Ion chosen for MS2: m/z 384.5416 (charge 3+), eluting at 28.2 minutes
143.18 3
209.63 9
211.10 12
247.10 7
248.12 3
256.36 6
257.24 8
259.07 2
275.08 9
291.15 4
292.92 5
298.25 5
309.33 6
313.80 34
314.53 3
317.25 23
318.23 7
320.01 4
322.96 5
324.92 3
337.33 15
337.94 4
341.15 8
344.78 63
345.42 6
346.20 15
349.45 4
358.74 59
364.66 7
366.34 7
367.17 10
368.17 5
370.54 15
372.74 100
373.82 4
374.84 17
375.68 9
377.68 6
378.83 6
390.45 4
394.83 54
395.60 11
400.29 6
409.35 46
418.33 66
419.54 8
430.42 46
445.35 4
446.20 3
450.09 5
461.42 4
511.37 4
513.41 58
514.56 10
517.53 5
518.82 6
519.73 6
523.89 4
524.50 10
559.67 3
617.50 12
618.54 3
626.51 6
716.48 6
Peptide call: EYADRVTVAK
Estimated probability: 0.99
Elemental formula: C50H82N14O17; Calculated mass: 1150.5982 Da; Precursor neutral mass: 1150.603 Da
Peak labels:
| m/z | ion |
|---|---|
| 418.33 | y4 or b7++ |
| 358.74 | b6-H2O++ |
| 394.83 | y7++ |
| 430.42 | y8++ |
| 409.35 | b7-H2O++ |
| 317.25 | y3 |
| 337.33 | y6++ |
| 346.20 | b3-H2O |
| 209.63 | y4++ |
| 275.08 | b2-H2O |
| 400.29 | y4-H2O |

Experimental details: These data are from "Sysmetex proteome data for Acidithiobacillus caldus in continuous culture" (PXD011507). This one is from Acidithiobacillus caldus. Sample conditions: strain: DSM 8584; genome: GCF_000175575.2; setting: axenic continuous culture, 38 °C; medium: Mackintosh basal salt medium with 5 mM potassium tetrathionate, pH 2.0. For digestion, trypsin was used. Measured on LTQ Orbitrap Elite (CID). Low-resolution MS/MS; allow 0.5 m/z on fragment masses.